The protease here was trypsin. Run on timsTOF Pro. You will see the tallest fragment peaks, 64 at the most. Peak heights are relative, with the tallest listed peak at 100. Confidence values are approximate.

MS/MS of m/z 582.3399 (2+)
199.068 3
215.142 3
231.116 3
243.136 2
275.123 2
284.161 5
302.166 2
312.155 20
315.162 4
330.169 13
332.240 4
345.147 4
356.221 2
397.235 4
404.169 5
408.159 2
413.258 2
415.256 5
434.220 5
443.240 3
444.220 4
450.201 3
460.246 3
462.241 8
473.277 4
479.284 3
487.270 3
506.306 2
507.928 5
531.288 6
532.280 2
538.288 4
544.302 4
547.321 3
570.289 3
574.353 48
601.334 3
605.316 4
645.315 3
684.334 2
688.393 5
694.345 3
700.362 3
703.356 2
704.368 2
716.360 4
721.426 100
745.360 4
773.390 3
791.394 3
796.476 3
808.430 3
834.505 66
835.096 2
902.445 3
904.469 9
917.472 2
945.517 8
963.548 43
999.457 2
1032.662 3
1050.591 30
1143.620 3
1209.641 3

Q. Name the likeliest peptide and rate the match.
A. LSEIFGSVALK (prob. 0.99)

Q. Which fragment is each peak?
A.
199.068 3 ?
215.142 3 ?
231.116 3 ?
243.136 2 ?
275.123 2 ?
284.161 5 ?
302.166 2 a3
312.155 20 b3-H2O
315.162 4 ?
330.169 13 b3
332.240 4 ?
345.147 4 ?
356.221 2 ?
397.235 4 ?
404.169 5 ?
408.159 2 ?
413.258 2 ?
415.256 5 ?
434.220 5 ?
443.240 3 ?
444.220 4 ?
450.201 3 ?
460.246 3 ?
462.241 8 ?
473.277 4 y9-H2O^2
479.284 3 ?
487.270 3 ?
506.306 2 ?
507.928 5 ?
531.288 6 ?
532.280 2 ?
538.288 4 ?
544.302 4 ?
547.321 3 ?
570.289 3 ?
574.353 48 y6
601.334 3 ?
605.316 4 ?
645.315 3 ?
684.334 2 ?
688.393 5 ?
694.345 3 ?
700.362 3 ?
703.356 2 ?
704.368 2 ?
716.360 4 b7-H2O
721.426 100 y7
745.360 4 ?
773.390 3 ?
791.394 3 ?
796.476 3 ?
808.430 3 ?
834.505 66 y8
835.096 2 ?
902.445 3 ?
904.469 9 b9
917.472 2 ?
945.517 8 ?
963.548 43 y9
999.457 2 ?
1032.662 3 ?
1050.591 30 y10
1143.620 3 ?
1209.641 3 ?

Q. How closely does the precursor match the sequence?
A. Compared with the calculated m/z (582.3372), the error amounts to +4.7 ppm.

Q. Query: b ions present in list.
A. b3 and b9.

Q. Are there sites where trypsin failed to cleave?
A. Count: 0.

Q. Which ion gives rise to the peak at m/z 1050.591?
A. m/z 1050.591, ion y10, the last 10 residues (SEIFGSVALK), charge 1+.